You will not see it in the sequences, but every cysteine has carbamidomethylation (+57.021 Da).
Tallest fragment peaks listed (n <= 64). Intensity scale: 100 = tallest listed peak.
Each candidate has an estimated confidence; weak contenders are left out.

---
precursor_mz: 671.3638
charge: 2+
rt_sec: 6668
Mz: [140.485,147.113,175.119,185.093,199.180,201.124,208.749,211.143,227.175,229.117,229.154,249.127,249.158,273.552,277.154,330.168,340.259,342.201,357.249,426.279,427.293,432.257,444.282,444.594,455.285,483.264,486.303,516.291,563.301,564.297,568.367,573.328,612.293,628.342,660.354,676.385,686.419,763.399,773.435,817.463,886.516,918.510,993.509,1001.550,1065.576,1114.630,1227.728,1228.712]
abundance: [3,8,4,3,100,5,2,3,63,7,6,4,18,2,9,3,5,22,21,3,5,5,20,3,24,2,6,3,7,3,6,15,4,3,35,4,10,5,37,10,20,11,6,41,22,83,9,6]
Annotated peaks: y1 = 175.119; a2 = 249.158; b2 = 277.154; y4 = 486.303; y6 = 686.419; y7 = 817.463; y8 = 918.510; y9 = 1065.576
Call: YIFTMLSPLTR (prob. 0.99)
Modifications: none; Precursor mass error: -2.4 ppm; Protein: DNA topoisomerase 2-alpha (TOP2A, P41515); Residues: 804-814; Measured neutral mass: 1340.713 Da; Residues the ladder does not order: Y1-I2, L6-S7, P8-T10
Apparently also in the isolation window: IILDLISESPIK (2+, m/z 670.90): y1 = 147.113; b2 = 227.175; b3 = 340.259; y3 = 357.249; y4 = 444.282; b4 = 455.285; b5 = 568.367; y5 = 573.328; y6 = 660.354; y7 = 773.435; y9 = 1001.550; y10 = 1114.630

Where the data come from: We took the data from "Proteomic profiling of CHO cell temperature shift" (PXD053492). Biological source: Cricetulus griseus. Recorded for this sample: strain: CHO-K1 (monoclonal antibody producing); material: cells; medium: SFM-II; treatment: temperature shift to 31 °C. Protease used: trypsin. Acquisition: HCD on Orbitrap Eclipse.